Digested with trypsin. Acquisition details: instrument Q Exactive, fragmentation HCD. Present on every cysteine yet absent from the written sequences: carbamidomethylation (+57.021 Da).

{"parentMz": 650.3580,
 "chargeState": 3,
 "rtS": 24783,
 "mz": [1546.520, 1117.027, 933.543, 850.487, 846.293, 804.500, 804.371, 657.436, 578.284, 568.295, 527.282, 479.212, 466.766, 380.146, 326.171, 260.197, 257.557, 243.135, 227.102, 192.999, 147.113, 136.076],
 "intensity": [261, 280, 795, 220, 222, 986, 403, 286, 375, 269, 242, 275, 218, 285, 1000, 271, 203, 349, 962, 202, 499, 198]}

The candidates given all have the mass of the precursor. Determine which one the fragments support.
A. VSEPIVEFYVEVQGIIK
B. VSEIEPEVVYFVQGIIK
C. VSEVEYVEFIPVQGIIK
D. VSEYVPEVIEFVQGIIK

D, sequence VSEYVPEVIEFVQGIIK.

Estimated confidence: almost certain
Marked peaks:
ion	m/z
Y immonium	136.076
y1	147.113
int PE	227.102
int IE	243.135
y2	260.197
int VPE	326.171
int SEY	380.146
b4	479.212
int PEVIE	568.295
b5	578.284
y6	657.436
b7	804.371
y7	804.500
y8	933.543